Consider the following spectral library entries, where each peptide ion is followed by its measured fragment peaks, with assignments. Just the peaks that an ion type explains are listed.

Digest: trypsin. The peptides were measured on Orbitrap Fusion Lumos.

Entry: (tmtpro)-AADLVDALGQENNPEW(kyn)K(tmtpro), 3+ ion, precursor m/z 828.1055
186.087; 9% <internal GQ>
199.107; 8% <internal PE-CO>
215.102; 5% <internal VD>
227.102; 9% <internal PE>
258.109; 3% <internal QE>
286.140; 4% <internal VDA>
300.155; 4% <internal ADL>
305.215; 5% <cleaved tag>
315.130; 5% <internal GQE>
328.186; 5% <internal DLV>
376.251; 14% <b1>
425.241; 5% <y4-H2O++>
434.247; 25% <y4++>
447.289; 7% <b2>
451.319; 50% <y1>
562.314; 76% <b3>
624.371; 11% <y2-NH3>
641.393; 52% <y2>
647.401; 4% <a4>
675.398; 100% <b4>
746.475; 4% <a5>
770.434; 13% <y3>
774.466; 35% <b5>
849.481; 4% <y4-H2O>
867.488; 88% <y4>
889.493; 61% <b6>
960.530; 61% <b7>
964.508; 3% <y5-NH3>
981.532; 12% <y5>
1073.612; 30% <b8>
1078.548; 6% <y6-NH3>
1095.573; 10% <y6>
1130.632; 12% <b9>
Posterior probability: 90%

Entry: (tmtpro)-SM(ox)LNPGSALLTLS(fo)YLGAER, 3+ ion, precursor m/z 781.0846
346.176; 8% <y6-NH3++>
432.220; 13% <y4>
539.280; 18% <b2>
652.361; 27% <b3>
702.407; 12% <b4-CH4SO>
708.364; 8% <y6>
766.405; 100% <b4>
823.393; 22% <y7>
936.479; 20% <y8>
1037.525; 39% <y9>
1078.555; 8% <b8>
1150.603; 27% <y10>
1263.692; 10% <y11>
Posterior probability: 90%